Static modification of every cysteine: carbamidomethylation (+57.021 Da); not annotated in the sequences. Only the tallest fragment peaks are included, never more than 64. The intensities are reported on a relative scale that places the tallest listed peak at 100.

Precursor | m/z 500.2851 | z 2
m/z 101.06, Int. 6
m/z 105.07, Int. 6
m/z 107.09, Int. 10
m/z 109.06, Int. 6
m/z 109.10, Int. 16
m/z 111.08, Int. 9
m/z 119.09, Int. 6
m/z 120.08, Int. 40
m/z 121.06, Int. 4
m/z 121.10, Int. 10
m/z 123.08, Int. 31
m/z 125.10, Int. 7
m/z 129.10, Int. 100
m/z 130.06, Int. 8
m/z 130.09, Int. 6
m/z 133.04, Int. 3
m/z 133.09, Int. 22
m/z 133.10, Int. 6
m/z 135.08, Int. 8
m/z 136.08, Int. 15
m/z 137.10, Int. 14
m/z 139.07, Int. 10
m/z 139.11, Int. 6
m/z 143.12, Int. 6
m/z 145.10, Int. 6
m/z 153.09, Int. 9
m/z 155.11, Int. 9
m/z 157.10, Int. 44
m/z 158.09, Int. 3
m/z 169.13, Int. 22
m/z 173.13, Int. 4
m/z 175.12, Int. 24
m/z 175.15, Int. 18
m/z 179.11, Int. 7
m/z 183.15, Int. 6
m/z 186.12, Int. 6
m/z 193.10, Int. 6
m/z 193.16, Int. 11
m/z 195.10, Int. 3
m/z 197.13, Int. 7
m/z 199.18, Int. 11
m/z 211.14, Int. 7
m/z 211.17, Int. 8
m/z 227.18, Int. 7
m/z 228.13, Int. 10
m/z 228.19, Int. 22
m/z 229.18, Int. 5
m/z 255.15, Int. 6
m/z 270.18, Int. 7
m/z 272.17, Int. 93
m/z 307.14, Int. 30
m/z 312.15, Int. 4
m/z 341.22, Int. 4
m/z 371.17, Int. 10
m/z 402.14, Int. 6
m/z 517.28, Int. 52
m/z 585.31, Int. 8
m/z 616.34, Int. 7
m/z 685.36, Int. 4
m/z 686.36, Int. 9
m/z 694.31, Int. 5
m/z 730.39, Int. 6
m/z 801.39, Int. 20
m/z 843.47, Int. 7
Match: (carb)-ILNVPLCK
Assignment confidence: 0.90
PTMs: carbamylation on the N-terminus; Molecular formula: C44H78N12O12S; Bond coverage: 5 of 7; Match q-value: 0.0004; Protein: Folate receptor gamma (FOLR3, P41439); Protein's organism: Homo sapiens
Fragment assignments:
307.14 → y2
517.28 → y4
616.34 → y5
730.39 → y6
843.47 → y7
157.10 → b1
270.18 → b2
130.09 → y1-NH3
129.10 → a1
371.17 → int(PLC)
133.04 → immonium C(cam)

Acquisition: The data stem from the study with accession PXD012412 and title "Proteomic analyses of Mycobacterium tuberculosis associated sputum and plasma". Species in the dataset: Mycobacterium tuberculosis and Homo sapiens. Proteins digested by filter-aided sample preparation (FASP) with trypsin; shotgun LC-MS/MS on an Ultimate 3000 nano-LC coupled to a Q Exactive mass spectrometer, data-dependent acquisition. The sample: extract: FASP tryptic digest. The protease used was trypsin. The instrument was Q Exactive, and the fragmentation method was HCD.